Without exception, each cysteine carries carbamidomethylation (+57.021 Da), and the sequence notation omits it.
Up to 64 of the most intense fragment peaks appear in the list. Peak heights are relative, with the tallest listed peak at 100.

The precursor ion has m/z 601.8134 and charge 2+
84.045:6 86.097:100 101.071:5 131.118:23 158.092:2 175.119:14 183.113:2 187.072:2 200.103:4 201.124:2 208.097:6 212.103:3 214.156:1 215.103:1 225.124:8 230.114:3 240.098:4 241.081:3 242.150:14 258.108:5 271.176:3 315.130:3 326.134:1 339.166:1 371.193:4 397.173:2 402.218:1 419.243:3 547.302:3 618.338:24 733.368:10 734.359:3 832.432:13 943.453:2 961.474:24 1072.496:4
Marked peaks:
86.097	imm. L/I
961.474	y8
618.338	y5
242.150	b2
175.119	y1
832.432	y7
733.368	y6
225.124	b2-NH3
84.045	imm. E-H2O
258.108	int QE
101.071	imm. Q
371.193	b3
240.098	int QE-H2O
200.103	int AQ
419.243	y3
271.176	y2-NH3
230.114	int QE-CO
547.302	y4
315.130	int DAQ
158.092	y1-NH3
187.072	int DA
214.156	a2
215.103	int VD
402.218	y3-NH3
Putative peptide: IQEVDAQMLR
Match confidence: 99%
Competing matches: none in contention
Modifications: none | Cleavages seen: 7 of 9 | Species: Mus musculus | Observed mass: 1201.612 Da | Residues whose order the peaks leave open: I1-Q2, M8-L9

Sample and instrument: The sample was prepared from Mus musculus. Recorded for this sample: material: heart mitochondria; extract: digitonin, BN-PAGE gel slices. Peptides were generated by digestion with trypsin. Measurements were performed with Q Exactive as the instrument. Note that fragments of known charge are reported as if singly charged.